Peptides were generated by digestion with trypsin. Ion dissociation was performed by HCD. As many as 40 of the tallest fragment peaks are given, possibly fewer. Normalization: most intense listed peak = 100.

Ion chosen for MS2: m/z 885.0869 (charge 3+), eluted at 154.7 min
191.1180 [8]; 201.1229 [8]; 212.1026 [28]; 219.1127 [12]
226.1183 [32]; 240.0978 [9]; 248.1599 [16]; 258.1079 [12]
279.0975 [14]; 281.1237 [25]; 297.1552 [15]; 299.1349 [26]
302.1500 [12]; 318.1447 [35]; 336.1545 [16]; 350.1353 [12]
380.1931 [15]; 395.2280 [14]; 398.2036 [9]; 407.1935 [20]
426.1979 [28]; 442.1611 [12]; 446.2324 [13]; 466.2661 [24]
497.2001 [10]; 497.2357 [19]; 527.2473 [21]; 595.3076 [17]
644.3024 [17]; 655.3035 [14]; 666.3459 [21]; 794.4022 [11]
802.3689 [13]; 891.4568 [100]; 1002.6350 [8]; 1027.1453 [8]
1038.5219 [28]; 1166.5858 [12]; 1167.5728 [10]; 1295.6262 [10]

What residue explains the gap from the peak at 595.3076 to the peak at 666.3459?
Spacing 71.0383 -> alanine (A), residue mass 71.0371.

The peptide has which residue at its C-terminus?
K, that is, lysine.

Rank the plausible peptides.
STFAYDYLPNSVEQFPQAEAFTK
Confidence: very high

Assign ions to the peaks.
191.1180 is int FA-CO; 212.1026 is int PN; 219.1127 is int FA; 226.1183 is int PQ; 240.0978 is int EQ-H2O; 248.1599 is y2; 258.1079 is int EQ; 279.0975 is int YD; 281.1237 is int PNS-H2O; 297.1552 is int PQA; 299.1349 is int PNS; 318.1447 is b3-H2O; 336.1545 is b3; 350.1353 is int AYD; 395.2280 is y3; 398.2036 is int PNSV; 407.1935 is b4; 426.1979 is int PQAE; 442.1611 is int YDY; 446.2324 is y8(2+); 466.2661 is y4; 497.2001 is int FAYD; 497.2357 is int PQAEA; 527.2473 is int PNSVE; 595.3076 is y5; 644.3024 is int PQAEAF; 655.3035 is int PNSVEQ; 666.3459 is y6; 794.4022 is y7; 891.4568 is y8; 1038.5219 is y9; 1166.5858 is y10; 1295.6262 is y11

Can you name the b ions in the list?
b3 and b4.

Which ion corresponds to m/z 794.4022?
Ion y7 is the peak at m/z 794.4022: the last 7 residues (QAEAFTK), charge 1+.

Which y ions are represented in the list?
y2, y3, y4, y5, y6, y7, y8, y9, y10 and y11.